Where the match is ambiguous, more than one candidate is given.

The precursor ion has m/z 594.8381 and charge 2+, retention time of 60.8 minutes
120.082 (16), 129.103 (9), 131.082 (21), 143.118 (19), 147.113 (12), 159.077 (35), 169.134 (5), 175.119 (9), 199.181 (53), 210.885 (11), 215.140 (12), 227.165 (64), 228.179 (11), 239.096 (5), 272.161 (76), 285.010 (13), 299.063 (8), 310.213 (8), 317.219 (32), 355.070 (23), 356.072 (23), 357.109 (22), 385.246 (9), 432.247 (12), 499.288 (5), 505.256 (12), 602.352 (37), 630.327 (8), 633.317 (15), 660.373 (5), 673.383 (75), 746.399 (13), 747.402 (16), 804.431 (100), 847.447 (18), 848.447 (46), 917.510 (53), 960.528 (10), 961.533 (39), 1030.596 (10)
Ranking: {"SALLMAGLDGIK": "99%"}
Modified residues: none
Monoisotopic mass: 1187.6584 Da
Precursor mass error: +2.7 ppm
Bond coverage: 8 of 11
Specificity: one end was not made by the enzyme
Identified fragments: 129.103 -> y1-H2O, 131.082 -> a2, 147.113 -> y1, 159.077 -> b2, 272.161 -> b3, 317.219 -> y3, 385.246 -> b4, 432.247 -> y4, 602.352 -> y6, 673.383 -> y7, 804.431 -> y8, 917.510 -> y9, 1030.596 -> y10

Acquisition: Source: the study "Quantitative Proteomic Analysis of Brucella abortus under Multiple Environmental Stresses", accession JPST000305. The sample is from Brucella abortus. Experimental condition: strain: 104-M; material: cells. The peptides result from digestion with trypsin. The instrument in this experiment was Q Exactive.